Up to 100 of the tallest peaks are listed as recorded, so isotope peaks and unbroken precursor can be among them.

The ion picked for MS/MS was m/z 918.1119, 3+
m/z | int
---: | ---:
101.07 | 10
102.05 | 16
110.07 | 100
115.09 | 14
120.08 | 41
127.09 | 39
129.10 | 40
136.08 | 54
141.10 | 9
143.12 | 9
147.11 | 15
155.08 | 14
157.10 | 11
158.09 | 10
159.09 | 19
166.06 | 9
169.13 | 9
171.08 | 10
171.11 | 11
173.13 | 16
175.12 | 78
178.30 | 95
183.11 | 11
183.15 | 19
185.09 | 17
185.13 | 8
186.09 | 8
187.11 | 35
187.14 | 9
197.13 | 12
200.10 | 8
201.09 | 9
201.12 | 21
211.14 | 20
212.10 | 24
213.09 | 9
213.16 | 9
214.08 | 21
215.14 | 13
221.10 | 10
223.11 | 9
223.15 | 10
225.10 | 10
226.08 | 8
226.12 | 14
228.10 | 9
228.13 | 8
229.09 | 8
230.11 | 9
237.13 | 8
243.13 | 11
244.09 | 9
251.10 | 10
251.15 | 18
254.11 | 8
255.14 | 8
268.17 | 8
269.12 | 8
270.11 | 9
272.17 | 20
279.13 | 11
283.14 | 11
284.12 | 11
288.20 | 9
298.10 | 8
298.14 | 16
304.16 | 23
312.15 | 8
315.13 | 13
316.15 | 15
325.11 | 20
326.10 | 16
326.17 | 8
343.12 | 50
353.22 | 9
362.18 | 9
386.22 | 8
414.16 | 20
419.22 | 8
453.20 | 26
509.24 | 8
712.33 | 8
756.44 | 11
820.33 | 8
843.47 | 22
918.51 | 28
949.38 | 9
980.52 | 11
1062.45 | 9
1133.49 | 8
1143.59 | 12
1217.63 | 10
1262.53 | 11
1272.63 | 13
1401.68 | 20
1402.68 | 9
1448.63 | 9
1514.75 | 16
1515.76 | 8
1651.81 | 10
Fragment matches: 110.07: imm H, 175.12: y1, 136.08: imm Y, 343.12: b3, 843.47: y8, 214.08: b2, 325.11: b3-H2O, 414.16: b4, 1401.68: y12, 1514.75: y13, 326.10: b3-NH3, 102.05: imm E, 1272.63: y11, 315.13: a3, 1143.59: y10, 980.52: y9, 756.44: y7, 158.09: y1-NH3, 1651.81: y14, 1402.68: y12 isotope, 268.17: internal GLP, 509.24: b5-H2O, 186.09: a2, 386.22: y3, 1515.76: y13 isotope
Peptide: [+27.9949]-ANEALTSGSELHLEEYHSSLGLPNR
Match confidence: 0.85
Modifications: formylation on the N-terminus
Molecular formula: C117H182N34O43
Explained intensity: 34%
From protein: Hemocyanin subunit 2 (A0A0U1ZZD3)

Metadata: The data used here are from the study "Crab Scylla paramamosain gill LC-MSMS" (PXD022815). organism=Scylla paramamosain. The peptides come from proteins digested with trypsin. Mass spectrometer Orbitrap Fusion Lumos, fragmentation HCD.